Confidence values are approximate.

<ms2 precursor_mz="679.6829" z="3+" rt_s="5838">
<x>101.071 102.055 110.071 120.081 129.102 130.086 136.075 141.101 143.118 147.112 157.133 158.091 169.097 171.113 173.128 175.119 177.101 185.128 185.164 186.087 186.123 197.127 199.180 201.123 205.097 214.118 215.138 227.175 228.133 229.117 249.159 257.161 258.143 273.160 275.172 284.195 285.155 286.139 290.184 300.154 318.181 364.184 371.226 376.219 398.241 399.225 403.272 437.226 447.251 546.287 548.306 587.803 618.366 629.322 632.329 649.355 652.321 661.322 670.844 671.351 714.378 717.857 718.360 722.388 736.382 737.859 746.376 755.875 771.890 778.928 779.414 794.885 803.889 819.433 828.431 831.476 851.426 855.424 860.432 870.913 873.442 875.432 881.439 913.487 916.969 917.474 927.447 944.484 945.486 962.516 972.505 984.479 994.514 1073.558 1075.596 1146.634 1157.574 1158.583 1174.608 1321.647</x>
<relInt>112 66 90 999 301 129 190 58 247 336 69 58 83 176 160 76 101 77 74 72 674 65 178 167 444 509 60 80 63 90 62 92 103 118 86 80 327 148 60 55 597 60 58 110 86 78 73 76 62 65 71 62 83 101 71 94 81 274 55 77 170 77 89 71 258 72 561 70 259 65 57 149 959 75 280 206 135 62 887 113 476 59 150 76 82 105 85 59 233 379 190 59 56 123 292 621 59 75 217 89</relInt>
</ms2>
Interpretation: FGILDGLM[+15.9949]TTVHSTTATQK [99%]
Precursor error: +1.0 ppm | Matched intensity: 67% | Measured neutral mass: 2036.027 Da
Annotated peaks:
m/z 120.081: immonium F
m/z 803.889: y15²⁺
m/z 860.432: y16²⁺
m/z 318.181: b3
m/z 746.376: y14²⁺
m/z 873.442: y8
m/z 205.097: b2
m/z 147.112: y1
m/z 129.102: y1-H2O
m/z 828.431: y16-CH4SO²⁺
m/z 661.322: y12²⁺
m/z 771.890: y15-CH4SO²⁺
m/z 736.382: y7
m/z 143.118: int. GI-CO
m/z 945.486: y18²⁺
m/z 1174.608: y11
m/z 972.505: y9
m/z 199.180: int. IL-CO
m/z 171.113: int. GI
m/z 714.378: y14-CH4SO²⁺
m/z 201.123: int. TV
m/z 173.128: int. TV-CO
m/z 794.885: y15-H2O²⁺
m/z 286.139: int. LDG
m/z 851.426: y16-H2O²⁺
m/z 130.086: y1-NH3
m/z 1073.558: y10
m/z 101.071: immonium Q
m/z 376.219: y3
m/z 917.474: y17²⁺ iso1
m/z 258.143: y2-NH3
m/z 629.322: y12-CH4SO²⁺
m/z 177.101: a2
m/z 649.355: y6
m/z 257.161: y2-H2O
m/z 110.071: immonium H
m/z 229.117: int. LD
m/z 1321.647: y12
m/z 718.360: y13²⁺ iso1
m/z 275.172: y2
m/z 916.969: y17²⁺
m/z 652.321: y12-H2O²⁺
m/z 227.175: int. IL
m/z 284.195: int. GIL
m/z 399.225: int. GILD
m/z 717.857: y13²⁺
m/z 913.487: y18-CH4SO²⁺
m/z 437.226: y8²⁺
m/z 1158.583: y11-NH3 iso1
m/z 737.859: y14-NH3²⁺
m/z 548.306: y5
m/z 632.329: y6-NH3
m/z 546.287: b5
m/z 587.803: y11²⁺
m/z 855.424: y8-H2O
m/z 447.251: y4
m/z 290.184: a3
m/z 1157.574: y11-NH3
Probably co-isolated: NVALMNVMQLVK, charge 2, m/z 680.38; its peaks: b2 214.118, b3 285.155, b4 398.241, y5 618.366, y7 831.476, y8 962.516, y9 1075.596, y10 1146.634

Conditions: The proteins underwent trypsin digestion. Setup: Orbitrap Exploris 480, HCD.